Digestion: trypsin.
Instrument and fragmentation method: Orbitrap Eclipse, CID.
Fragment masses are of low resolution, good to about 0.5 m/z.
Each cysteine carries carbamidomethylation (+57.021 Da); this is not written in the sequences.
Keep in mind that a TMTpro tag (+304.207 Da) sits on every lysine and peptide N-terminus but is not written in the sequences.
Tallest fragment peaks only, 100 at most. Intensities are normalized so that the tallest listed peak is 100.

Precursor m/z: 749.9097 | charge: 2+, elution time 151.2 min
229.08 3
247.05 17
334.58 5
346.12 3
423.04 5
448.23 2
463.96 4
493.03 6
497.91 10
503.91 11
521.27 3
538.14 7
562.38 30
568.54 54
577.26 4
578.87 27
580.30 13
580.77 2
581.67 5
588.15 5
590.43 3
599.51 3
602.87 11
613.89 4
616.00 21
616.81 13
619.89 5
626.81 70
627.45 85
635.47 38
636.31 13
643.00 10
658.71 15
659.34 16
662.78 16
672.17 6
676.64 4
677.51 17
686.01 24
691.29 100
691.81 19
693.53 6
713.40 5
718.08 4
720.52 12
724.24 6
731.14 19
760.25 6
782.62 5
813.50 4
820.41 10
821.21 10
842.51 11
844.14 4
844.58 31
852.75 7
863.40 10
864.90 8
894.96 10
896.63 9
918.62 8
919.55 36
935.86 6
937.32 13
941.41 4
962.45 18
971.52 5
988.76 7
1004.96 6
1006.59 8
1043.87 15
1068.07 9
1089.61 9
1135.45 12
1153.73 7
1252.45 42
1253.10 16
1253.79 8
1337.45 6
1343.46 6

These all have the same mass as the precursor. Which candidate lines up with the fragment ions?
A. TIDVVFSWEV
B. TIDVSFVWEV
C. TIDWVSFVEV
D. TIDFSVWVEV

Candidate C: TIDWVSFVEV.

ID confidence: confident, 99%
Fragment assignments: 229.08: y2-H2O, 247.05: y2, 346.12: y3, 580.30: y5, 820.41: b4, 919.55: b5, 962.45: y8-H2O, 1006.59: b6, 1135.45: b7-H2O, 1153.73: b7, 1252.45: b8